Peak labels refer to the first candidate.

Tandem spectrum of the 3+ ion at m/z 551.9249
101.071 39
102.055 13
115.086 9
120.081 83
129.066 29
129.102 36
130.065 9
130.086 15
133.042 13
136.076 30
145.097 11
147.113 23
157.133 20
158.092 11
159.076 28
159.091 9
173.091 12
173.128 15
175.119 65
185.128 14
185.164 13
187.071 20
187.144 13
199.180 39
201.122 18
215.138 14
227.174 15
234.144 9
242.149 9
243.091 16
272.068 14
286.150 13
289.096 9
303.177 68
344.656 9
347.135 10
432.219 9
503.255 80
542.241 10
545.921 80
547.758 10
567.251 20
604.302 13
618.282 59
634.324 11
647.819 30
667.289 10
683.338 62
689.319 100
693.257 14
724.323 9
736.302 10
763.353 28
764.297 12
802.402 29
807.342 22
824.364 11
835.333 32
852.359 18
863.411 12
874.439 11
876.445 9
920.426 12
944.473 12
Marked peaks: no assignments
ID: unidentified
Precursor neutral mass: 1652.753 Da

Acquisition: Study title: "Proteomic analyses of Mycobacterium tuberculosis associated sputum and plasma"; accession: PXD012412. Species in the dataset: Mycobacterium tuberculosis and Homo sapiens. The sample: extract: FASP tryptic digest. Proteolysis: trypsin. Fragmentation: HCD; instrument: Q Exactive.